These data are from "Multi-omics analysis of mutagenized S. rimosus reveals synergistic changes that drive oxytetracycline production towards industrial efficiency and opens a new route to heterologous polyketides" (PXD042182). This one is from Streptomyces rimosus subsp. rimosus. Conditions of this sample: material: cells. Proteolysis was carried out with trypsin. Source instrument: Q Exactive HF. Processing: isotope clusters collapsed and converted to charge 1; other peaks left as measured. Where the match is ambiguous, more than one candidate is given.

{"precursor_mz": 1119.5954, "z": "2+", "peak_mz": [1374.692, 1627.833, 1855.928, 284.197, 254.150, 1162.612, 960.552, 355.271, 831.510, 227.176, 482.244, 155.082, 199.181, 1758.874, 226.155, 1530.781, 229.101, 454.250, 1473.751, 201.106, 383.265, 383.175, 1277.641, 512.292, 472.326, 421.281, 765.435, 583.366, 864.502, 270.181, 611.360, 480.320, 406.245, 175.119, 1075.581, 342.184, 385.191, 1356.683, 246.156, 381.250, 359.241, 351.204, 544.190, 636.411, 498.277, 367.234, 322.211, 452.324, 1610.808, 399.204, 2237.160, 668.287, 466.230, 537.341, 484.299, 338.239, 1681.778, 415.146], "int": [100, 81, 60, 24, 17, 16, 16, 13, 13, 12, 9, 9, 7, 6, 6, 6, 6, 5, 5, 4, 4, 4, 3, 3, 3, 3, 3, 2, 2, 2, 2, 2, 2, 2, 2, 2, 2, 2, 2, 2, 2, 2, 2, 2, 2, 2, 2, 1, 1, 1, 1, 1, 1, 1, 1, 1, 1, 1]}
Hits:
* LLGVPMPGVPDSDEPYVLIAR (0.99)
Modified residues: none
Formula: C102H164N24O30S
Precursor error: -0.2 ppm
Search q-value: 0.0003
Protein: Phosphoenolpyruvate-protein phosphotransferase (ptsI, A0ABY3ZB37)
Residues: 138-158
Taxon: Streptomyces rimosus
Measured neutral mass: 2237.176 Da
Annotation:
| m/z | ion |
|---|---|
| 155.082 | internal-PG |
| 175.119 | y1 |
| 199.181 | a2 |
| 201.106 | internal-PM-28 |
| 227.176 | b2 |
| 229.101 | internal-PM |
| 246.156 | y2 |
| 254.150 | internal-GVP |
| 270.181 | internal-LGV |
| 284.197 | b3 |
| 351.204 | internal-PGVP |
| 355.271 | a4 |
| 359.241 | y3 |
| 367.234 | internal-LGVP |
| 383.175 | internal-PMPG |
| 383.265 | b4 |
| 385.191 | internal-GVPM |
| 415.146 | internal-PDSD |
| 452.324 | a5 |
| 466.230 | internal-PGVPD |
| 472.326 | y4 |
| 480.320 | b5 |
| 482.244 | internal-PMPGV |
| 544.190 | internal-PDSDE |
| 583.366 | a6 |
| 611.360 | b6 |
| 765.435 | b8 |
| 831.510 | y7 |
| 864.502 | b9 |
| 960.552 | y8 |
| 1075.581 | y9 |
| 1162.612 | y10 |
| 1277.641 | y11 |
| 1356.683 | y12-18 |
| 1374.692 | y12 |
| 1473.751 | y13 |
| 1530.781 | y14 |
| 1610.808 | y15-17 |
| 1627.833 | y15 |
| 1758.874 | y16 |
| 1855.928 | y17 |